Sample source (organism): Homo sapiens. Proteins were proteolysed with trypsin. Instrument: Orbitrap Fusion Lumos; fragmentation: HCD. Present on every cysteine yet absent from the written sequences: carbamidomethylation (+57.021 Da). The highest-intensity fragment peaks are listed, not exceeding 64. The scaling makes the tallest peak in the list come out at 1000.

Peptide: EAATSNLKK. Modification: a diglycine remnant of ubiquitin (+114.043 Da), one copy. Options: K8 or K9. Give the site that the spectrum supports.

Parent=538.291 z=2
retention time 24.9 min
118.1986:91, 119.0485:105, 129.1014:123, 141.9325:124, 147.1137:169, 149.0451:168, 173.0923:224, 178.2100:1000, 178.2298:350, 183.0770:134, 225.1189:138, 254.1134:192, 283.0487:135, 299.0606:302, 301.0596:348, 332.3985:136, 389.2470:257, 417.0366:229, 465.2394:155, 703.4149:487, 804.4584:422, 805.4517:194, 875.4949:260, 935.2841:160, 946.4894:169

So it is K8: EAATSNLK(gg)K. The modification must be on K8, not on K9, to fit y1 at 147.1137 and b8++ at 465.2394.

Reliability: almost certain
Peak assignments: 129.1014 (y1-H2O), 147.1137 (y1), 173.0923 (a2), 183.0770 (b2-H2O), 254.1134 (b3-H2O), 389.2470 (y2), 465.2394 (b8++), 703.4149 (y5), 804.4584 (y6), 875.4949 (y7)